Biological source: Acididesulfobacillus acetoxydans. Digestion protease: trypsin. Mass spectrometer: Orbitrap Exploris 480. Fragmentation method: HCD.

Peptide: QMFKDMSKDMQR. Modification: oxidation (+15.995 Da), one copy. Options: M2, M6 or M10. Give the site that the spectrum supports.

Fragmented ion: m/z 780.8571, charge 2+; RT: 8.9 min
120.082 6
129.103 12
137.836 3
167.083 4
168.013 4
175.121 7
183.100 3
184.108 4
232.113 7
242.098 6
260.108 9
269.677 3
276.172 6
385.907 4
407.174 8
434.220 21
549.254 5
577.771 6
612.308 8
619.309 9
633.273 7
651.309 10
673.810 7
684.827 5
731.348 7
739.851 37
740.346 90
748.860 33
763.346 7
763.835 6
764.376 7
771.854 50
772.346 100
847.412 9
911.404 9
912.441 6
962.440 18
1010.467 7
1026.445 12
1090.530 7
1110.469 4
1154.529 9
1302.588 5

Take b(2) at 260.108, y(10)^2 at 651.309 and y(8) at 1026.445: this evidence fits M6 and not M2. M6, not M10, is consistent with y(3) at 434.220, y(4) at 549.254 and y(6) at 764.376. site: M6 | peptide: QMFKDM[Oxidation]SKDMQR.

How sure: 0.99
Peak identities: 120.082: F immonium; 175.121: y(1); 232.113: a(2); 242.098: b(2)-18; 260.108: b(2); 276.172: int. FK; 407.174: b(3); 434.220: y(3); 549.254: y(4); 577.771: y(9)^2; 619.309: y(10)-64^2; 633.273: b(5)-17; 651.309: y(10)^2; 748.860: p-64^2; 764.376: y(6); 771.854: p-18^2; 772.346: p-17^2; 847.412: y(7)-64; 911.404: y(7); 962.440: y(8)-64; 1026.445: y(8); 1090.530: y(9)-64; 1110.469: b(9)-17; 1154.529: y(9)